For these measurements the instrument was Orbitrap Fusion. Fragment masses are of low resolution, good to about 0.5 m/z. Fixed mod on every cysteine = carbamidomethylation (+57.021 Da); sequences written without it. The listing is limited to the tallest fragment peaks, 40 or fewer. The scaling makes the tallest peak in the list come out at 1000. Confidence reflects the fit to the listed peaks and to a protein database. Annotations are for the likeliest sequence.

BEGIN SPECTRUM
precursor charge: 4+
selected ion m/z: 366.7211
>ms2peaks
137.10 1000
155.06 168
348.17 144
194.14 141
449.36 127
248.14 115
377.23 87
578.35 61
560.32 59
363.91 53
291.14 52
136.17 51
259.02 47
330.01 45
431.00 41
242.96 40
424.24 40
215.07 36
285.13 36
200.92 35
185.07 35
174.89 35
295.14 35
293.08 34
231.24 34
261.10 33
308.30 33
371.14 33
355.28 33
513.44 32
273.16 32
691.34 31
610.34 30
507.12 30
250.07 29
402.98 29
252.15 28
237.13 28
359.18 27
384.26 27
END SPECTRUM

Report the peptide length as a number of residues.
Its length is 12 residues.

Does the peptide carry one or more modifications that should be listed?
Yes. What should be reported: a heavy SILAC label on K2, a heavy SILAC label on K4, a heavy SILAC label on K11 and a heavy SILAC label on K12.

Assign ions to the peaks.
- 155.06: y1 +K[+8.0142]
- 291.14: y2 +K[+8.0142]
- 348.17: y3 +G
- 449.36: y4 +T
- 691.34: y6 +LE
- 250.07: b2 +LK[+8.0142]
- 137.10: y1-H2O
- 273.16: y2-H2O
- 560.32: y5-H2O

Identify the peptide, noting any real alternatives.
LK[+8.0142]EK[+8.0142]EELETGK[+8.0142]K[+8.0142]
Est. probability: 99%

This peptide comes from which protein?
Eukaryotic translation initiation factor 5B (EIF5B, O60841), residues 253 to 264.

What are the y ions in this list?
y1, y2, y3, y4 and y6.

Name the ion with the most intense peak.
That's y1-H2O at m/z 137.10, in other words the last residue (K), charge 1+ after loss of water.

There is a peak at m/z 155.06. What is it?
Peak at m/z 155.06, assigned y1: the last residue (K), charge 1+.